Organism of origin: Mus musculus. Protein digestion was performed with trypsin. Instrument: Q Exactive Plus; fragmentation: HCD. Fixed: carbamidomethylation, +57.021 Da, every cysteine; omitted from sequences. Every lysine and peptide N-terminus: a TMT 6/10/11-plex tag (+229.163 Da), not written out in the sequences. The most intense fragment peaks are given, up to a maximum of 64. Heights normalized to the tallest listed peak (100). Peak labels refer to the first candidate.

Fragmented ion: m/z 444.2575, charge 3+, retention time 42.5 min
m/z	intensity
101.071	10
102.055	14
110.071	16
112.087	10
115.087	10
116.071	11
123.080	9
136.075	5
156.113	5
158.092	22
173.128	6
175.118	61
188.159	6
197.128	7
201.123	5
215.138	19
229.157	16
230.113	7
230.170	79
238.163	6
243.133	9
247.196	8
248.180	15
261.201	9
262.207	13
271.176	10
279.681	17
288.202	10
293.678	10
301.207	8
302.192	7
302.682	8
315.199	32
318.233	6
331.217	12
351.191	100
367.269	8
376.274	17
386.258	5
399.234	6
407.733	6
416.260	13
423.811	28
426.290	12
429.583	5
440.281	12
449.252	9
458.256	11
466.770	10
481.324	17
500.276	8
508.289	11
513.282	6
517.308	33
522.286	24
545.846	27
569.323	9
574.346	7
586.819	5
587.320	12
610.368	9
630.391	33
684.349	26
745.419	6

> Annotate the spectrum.
175.118 (y1 +R), 288.202 (y2 +L), 416.260 (y3 +Q), 517.308 (y4 +T), 630.391 (y5 +I), 745.419 (y6 +D), 301.207 (b1 +A), 229.157 (b2^2 +R), 293.678 (b3^2 +E), 351.191 (b4^2 +D), 407.733 (b5^2 +I), 458.256 (b6^2 +T), 522.286 (b7^2 +Q), 158.092 (y1-NH3), 271.176 (y2-NH3), 399.234 (y3-NH3), 440.281 (b2-NH3), 569.323 (b3-NH3), 684.349 (b4-NH3), 449.252 (b6-H2O^2), 513.282 (b7-H2O^2), 197.128 (internal IT-H2O), 215.138 (internal IT), 230.113 (internal TQ), 101.071 (immonium Q), 102.055 (immonium E), 112.087 (immonium R-NH3), 230.170 (intact tag)

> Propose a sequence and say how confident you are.
AREDITQLR
ID confidence: near certain

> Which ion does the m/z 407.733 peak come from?
The peak at m/z 407.733 belongs to b5^2, i.e. the first 5 residues (AREDI), charge 2+.